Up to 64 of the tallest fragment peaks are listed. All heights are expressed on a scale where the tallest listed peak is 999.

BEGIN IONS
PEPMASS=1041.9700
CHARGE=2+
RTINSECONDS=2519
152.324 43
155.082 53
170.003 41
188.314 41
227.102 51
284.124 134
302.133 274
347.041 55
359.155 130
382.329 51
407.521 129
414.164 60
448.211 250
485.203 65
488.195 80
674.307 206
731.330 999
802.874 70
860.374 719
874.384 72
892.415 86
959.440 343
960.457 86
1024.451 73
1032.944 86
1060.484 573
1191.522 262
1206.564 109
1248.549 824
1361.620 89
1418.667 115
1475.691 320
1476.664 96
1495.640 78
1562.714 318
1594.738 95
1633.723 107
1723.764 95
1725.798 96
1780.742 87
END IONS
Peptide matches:
1. STSSSASGGLGMTVEGPEGSER | probable, 90%
Elemental formula: C81H135N25O37S
Theoretical neutral mass: 2081.9171 Da
Mass error: +4.0 ppm
Intensity explained: 75%
Bonds covered: 13 of 21
Source protein: Early estrogen-induced gene 1 protein (EEIG1, Q5T9C2)
Protein positions: 262-283
Taxon: Homo sapiens
Measured neutral mass: 2081.925 Da
Peak identities: 155.082 -> internal GP; 227.102 -> internal PE; 284.124 -> internal EGP; 448.211 -> y4; 674.307 -> y6; 731.330 -> y7; 860.374 -> y8; 874.384 -> b11-18; 892.415 -> b11; 959.440 -> y9; 1032.944 -> precursor-18^2+; 1060.484 -> y10; 1191.522 -> y11; 1248.549 -> y12; 1361.620 -> y13; 1418.667 -> y14; 1475.691 -> y15; 1562.714 -> y16; 1633.723 -> y17

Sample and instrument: The sample was obtained from Homo sapiens. Fragmentation was done with HCD.